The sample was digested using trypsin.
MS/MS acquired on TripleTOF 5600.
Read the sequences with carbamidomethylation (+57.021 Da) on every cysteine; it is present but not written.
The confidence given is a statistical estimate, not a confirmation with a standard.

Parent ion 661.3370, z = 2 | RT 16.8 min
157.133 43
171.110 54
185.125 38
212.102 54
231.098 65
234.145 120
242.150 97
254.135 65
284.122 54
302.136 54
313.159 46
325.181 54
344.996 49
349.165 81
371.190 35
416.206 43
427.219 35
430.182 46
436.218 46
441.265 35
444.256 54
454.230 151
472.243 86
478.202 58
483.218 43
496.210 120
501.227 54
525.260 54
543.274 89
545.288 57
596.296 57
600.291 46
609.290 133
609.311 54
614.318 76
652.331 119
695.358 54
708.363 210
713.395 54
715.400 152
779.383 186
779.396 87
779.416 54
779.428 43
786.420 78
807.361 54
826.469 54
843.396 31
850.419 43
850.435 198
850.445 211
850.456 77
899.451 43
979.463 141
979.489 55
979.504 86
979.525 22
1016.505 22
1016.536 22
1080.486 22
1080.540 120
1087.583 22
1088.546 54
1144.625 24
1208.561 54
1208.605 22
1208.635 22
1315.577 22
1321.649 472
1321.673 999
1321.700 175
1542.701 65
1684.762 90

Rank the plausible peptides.
* LGATEAAVLM(+15.99)DSK - 0.99

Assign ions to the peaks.
234.145: y2, 349.165: y3, 496.210: y4, 609.290: y5, 708.363: y6, 779.396: y7, 850.435: y8, 979.489: y9, 1080.540: y10, 1208.561: y12, 171.110: b2, 242.150: b3, 472.243: b5, 543.274: b6, 614.318: b7, 713.395: b8, 826.469: b9, 1088.546: b11, 478.202: y4-H2O, 545.288: y5-CH4SO, 715.400: y7-CH4SO, 1016.536: y10-CH4SO, 325.181: b4-H2O, 454.230: b5-H2O, 525.260: b6-H2O, 596.296: b7-H2O, 695.358: b8-H2O, 652.331: prec-H2O++, 1321.673: prec, 284.122: ATE-H2O internal, 302.136: ATE internal, 371.190: EAAV internal

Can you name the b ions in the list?
b2, b3, b5, b6, b7, b8, b9 and b11.

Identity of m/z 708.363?
m/z 708.363: y6, the last 6 residues (VLMDSK), charge 1+.

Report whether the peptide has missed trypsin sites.
Zero missed sites.

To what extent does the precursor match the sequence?
The calculated m/z comes out at 661.3370, for an error of -0.1 ppm.